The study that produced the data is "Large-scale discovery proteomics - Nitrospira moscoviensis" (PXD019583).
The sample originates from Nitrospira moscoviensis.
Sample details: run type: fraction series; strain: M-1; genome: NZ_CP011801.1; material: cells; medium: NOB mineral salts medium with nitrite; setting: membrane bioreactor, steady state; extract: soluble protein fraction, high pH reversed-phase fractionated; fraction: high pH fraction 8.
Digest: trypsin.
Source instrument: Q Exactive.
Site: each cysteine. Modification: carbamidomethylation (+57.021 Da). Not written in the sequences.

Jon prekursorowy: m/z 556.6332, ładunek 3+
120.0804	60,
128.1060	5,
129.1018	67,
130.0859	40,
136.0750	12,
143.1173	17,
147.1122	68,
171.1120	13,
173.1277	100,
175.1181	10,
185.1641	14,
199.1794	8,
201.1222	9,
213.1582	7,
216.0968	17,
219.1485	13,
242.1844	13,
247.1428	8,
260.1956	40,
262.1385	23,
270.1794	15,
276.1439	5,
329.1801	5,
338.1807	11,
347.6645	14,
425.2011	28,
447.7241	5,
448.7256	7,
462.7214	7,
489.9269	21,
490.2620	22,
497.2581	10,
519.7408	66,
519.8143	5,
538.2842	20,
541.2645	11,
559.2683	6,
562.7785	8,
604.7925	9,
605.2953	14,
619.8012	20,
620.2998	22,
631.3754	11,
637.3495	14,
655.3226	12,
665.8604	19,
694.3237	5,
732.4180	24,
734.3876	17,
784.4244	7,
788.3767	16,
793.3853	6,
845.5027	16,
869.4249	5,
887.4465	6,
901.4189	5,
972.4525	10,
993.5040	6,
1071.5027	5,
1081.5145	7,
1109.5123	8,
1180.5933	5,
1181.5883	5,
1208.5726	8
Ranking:
- TVHGLRDDVMNAVLK [99%]
Calculated mass: 1666.8825 Da
Precursor mass error: -2.8 ppm
Bonds covered: 10 of 14
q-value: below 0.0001
Protein: Glycine--tRNA ligase beta subunit (glyS, A0A0K2GG37)
Residues: 579-593
Organism: Nitrospira moscoviensis
Precursor neutral mass: 1666.878 Da
Matched peaks:
y(1): 147.1122
y(2): 260.1956
y(11)++: 637.3495
y(12)++: 665.8604
y(13)++: 734.3876
y(13)+++: 489.9269
b(2): 201.1222
b(3): 338.1807
b(8)++: 447.7241
b(9): 993.5040
b(9)++: 497.2581
b(10)++: 562.7785
b(11)++: 619.8012
b(12)++: 655.3226
y(1)-H2O: 129.1018
y(1)-NH3: 130.0859
y(2)-H2O: 242.1844
a(2): 173.1277
y(13)+++ isotope: 490.2620
b(11)++ isotope: 620.2998
Likely also present: TNIKSEDVFVIYDK/3 at m/z 557.63, with b(2) 216.0968, y(2) 262.1385, b(3) 329.1801, y(3) 425.2011, y(4) 538.2842, y(6) 784.4244, b(7) 788.3767, b(8) 887.4465